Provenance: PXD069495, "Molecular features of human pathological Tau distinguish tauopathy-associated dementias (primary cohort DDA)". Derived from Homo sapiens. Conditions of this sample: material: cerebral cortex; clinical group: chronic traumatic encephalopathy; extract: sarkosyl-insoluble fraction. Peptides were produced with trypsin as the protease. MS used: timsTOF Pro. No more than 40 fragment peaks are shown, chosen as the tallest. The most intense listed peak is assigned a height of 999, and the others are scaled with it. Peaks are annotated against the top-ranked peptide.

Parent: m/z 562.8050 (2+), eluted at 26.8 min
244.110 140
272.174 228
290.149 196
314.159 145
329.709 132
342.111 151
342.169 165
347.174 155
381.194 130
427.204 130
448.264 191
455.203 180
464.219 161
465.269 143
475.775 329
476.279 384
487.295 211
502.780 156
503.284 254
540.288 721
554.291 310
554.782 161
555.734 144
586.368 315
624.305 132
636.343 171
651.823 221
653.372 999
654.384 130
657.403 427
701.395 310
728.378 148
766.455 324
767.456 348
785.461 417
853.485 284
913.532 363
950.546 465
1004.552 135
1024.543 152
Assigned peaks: 244.110 a2; 290.149 y2; 427.204 y3; 475.775 y8^2; 476.279 y8^2 M+1; 540.288 y4; 554.291 precursor-NH3^2; 636.343 y5-NH3; 653.372 y5; 766.455 y6; 853.485 y7; 950.546 y8
Candidates:
* C[Propionamide]PSIILHDR, almost certain, 99%
Mods: propionamide on C1; Calculated mass: 1123.5808 Da; Bond coverage: 7 of 8; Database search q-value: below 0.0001; Source protein: Prenylcysteine oxidase 1 (PCYOX1, Q9UHG3); Residues: 445-453; Protein's organism: Homo sapiens; Neutral mass: 1123.595 Da; Residues the ladder does not order: D8-R9